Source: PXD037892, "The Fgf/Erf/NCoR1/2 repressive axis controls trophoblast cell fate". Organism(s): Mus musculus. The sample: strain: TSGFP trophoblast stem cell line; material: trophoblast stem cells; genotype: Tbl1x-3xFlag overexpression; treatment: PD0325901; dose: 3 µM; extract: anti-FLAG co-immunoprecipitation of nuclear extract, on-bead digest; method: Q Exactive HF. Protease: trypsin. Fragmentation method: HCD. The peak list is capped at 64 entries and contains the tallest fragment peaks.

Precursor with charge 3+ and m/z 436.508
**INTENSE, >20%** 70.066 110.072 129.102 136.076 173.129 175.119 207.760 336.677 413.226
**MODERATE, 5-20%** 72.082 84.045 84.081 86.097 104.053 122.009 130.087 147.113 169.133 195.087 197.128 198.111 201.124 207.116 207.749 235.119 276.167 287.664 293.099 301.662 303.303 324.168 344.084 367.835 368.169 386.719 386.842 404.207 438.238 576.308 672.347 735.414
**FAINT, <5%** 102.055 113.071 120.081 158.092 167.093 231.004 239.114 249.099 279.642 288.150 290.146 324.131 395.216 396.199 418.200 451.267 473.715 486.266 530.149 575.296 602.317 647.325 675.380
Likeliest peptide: C[Methylthio]GHEGMAYHTR
Match confidence: 99%
PTMs: methylthio (MMTS) blocking on C1
Molecular formula: C52H78N18O16S3
Calculated mass: 1306.5005 Da
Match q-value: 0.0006
From protein: DNA-directed RNA polymerase I subunit RPA12 (Polr1h, Q791N7)
Position in protein: 87-97
Precursor neutral mass: 1306.502 Da
Order not shown by the fragments: A7-Y8
Peak identities:
110.072 Imm-H
136.076 Imm-Y
413.226 y3
175.119 y1
276.167 y2
207.116 y3 2+
368.169 y9 3+ isotope
367.835 y9 3+
386.842 y10 3+
104.053 Imm-M
198.111 y3-H2O 2+
122.009 a1
324.168 y5 2+
84.045 Imm-E-H2O
344.084 b3
647.325 y5
158.092 y1-NH3
102.055 Imm-E
395.216 y3-H2O
324.131 internal GHE
473.715 y8-H2O 2+
396.199 y3-NH3
530.149 b5
279.642 y4-H2O 2+
418.200 y7 2+